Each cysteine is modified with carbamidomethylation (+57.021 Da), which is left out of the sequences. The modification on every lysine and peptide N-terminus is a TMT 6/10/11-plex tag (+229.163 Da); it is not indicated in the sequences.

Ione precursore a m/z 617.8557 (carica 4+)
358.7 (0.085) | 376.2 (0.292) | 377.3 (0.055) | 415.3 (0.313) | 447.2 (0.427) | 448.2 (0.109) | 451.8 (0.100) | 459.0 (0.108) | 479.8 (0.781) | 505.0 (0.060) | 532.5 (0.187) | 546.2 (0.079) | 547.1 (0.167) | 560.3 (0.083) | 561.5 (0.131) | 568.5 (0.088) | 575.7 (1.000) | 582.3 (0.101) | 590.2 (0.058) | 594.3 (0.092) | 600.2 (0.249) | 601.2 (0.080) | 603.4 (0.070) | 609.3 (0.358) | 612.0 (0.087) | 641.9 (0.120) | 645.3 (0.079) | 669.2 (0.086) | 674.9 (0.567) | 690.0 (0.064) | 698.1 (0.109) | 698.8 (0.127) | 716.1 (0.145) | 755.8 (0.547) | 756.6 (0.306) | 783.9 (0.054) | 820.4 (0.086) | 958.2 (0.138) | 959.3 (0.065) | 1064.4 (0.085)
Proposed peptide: NTAEALEPSPTLILQDVAK - fairly high
PTMs: only the fixed ones
Theoretical neutral mass: 2467.3940 Da
Mass error: -0.1 ppm
Explained intensity: 42%
From protein: Tumor-associated glycoprotein E4 (Pvr, Q60977)
Order taken from the database: N1-E4, P8-I13, L14-D16
Annotated peaks:
358.7 (0.085) ? | 376.2 (0.292) y1 | 377.3 (0.055) y1+i | 415.3 (0.313) b6(2+) | 447.2 (0.427) y2 | 448.2 (0.109) y2+i | 451.8 (0.100) y6(2+) | 459.0 (0.108) ? | 479.8 (0.781) b7(2+) | 505.0 (0.060) ? | 532.5 (0.187) ? | 546.2 (0.079) y3 | 547.1 (0.167) ? | 560.3 (0.083) ? | 561.5 (0.131) ? | 568.5 (0.088) ? | 575.7 (1.000) ? | 582.3 (0.101) ? | 590.2 (0.058) ? | 594.3 (0.092) ? | 600.2 (0.249) ? | 601.2 (0.080) ? | 603.4 (0.070) ? | 609.3 (0.358) ? | 612.0 (0.087) ? | 641.9 (0.120) ? | 645.3 (0.079) b4 | 669.2 (0.086) ? | 674.9 (0.567) ? | 690.0 (0.064) ? | 698.1 (0.109) ? | 698.8 (0.127) ? | 716.1 (0.145) b5 | 755.8 (0.547) y12(2+) | 756.6 (0.306) ? | 783.9 (0.054) b13(2+) | 820.4 (0.086) y13(2+) | 958.2 (0.138) b7 | 959.3 (0.065) b7+i | 1064.4 (0.085) ?

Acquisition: The sample was obtained from Mus musculus. Proteins were subjected to digestion with trypsin. Peptides were fragmented with CID. MS2 resolution: low (0.5 m/z tolerance).